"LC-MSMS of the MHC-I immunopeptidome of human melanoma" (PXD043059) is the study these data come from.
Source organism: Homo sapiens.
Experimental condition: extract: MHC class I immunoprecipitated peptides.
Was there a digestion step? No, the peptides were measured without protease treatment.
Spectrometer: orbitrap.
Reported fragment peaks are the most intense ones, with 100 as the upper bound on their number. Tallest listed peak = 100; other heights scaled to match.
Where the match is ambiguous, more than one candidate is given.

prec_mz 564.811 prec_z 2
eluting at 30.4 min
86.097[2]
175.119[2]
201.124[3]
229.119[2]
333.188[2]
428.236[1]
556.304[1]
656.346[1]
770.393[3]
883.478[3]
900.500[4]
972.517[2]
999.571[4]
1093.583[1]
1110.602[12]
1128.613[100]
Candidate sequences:
  EVLNEVNRR	0.90
Chemical formula: C46H81N17O16 | Theoretical neutral mass: 1127.6047 Da | Matched intensity: 88% | Bonds covered: 3 of 8 | Protein: Stalled ribosome sensor GCN1 (GCN1, Q92616) | Residues: 2642-2650
Labelled peaks: 175.119 [y(1)+] | 900.500 [y(7)+] | 999.571 [y(8)+] | 229.119 [b(2)+] | 428.236 [y(3)-NH3+] | 656.346 [y(5)-NH3+] | 770.393 [y(6)-NH3+] | 883.478 [y(7)-NH3+] | 201.124 [a(2)+] | 556.304 [parent-NH3++] | 1128.613 [parent+] | 86.097 [Imm-L/I]